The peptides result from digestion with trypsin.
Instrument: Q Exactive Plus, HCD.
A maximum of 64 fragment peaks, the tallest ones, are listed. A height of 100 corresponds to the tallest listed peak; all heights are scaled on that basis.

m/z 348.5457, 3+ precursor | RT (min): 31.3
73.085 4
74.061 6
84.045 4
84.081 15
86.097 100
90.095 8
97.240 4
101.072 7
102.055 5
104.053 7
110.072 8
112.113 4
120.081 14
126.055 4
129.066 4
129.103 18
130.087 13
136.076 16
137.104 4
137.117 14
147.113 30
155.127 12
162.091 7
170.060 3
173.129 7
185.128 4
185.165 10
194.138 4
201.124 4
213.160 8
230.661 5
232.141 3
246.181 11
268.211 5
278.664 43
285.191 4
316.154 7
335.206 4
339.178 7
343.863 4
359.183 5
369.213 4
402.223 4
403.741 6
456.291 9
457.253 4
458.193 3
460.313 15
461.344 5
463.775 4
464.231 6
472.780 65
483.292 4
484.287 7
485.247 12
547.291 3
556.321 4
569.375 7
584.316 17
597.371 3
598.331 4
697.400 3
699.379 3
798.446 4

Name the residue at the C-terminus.
Lysine (K)

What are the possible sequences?
VGRDGVITVK, probability 99%

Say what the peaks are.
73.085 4 unassigned
74.061 6 y1++
84.045 4 unassigned
84.081 15 K-NH3 immonium
86.097 100 L/I immonium
90.095 8 unassigned
97.240 4 unassigned
101.072 7 unassigned
102.055 5 unassigned
104.053 7 unassigned
110.072 8 unassigned
112.113 4 unassigned
120.081 14 unassigned
126.055 4 unassigned
129.066 4 unassigned
129.103 18 a2+
130.087 13 y1-NH3+
136.076 16 unassigned
137.104 4 unassigned
137.117 14 unassigned
147.113 30 y1+
155.127 12 unassigned
162.091 7 unassigned
170.060 3 unassigned
173.129 7 int. TV-CO
185.128 4 unassigned
185.165 10 int. VI-CO
194.138 4 unassigned
201.124 4 int. TV
213.160 8 int. VI
230.661 5 y4++
232.141 3 unassigned
246.181 11 y2+
268.211 5 unassigned
278.664 43 unassigned
285.191 4 unassigned
316.154 7 unassigned
335.206 4 unassigned
339.178 7 unassigned
343.863 4 unassigned
359.183 5 unassigned
369.213 4 unassigned
402.223 4 unassigned
403.741 6 unassigned
456.291 9 unassigned
457.253 4 a5+
458.193 3 unassigned
460.313 15 y4+
461.344 5 unassigned
463.775 4 y9-H2O++
464.231 6 unassigned
472.780 65 y9++
483.292 4 unassigned
484.287 7 unassigned
485.247 12 b5+
547.291 3 unassigned
556.321 4 a6+
569.375 7 unassigned
584.316 17 b6+
597.371 3 unassigned
598.331 4 unassigned
697.400 3 b7+
699.379 3 unassigned
798.446 4 b8+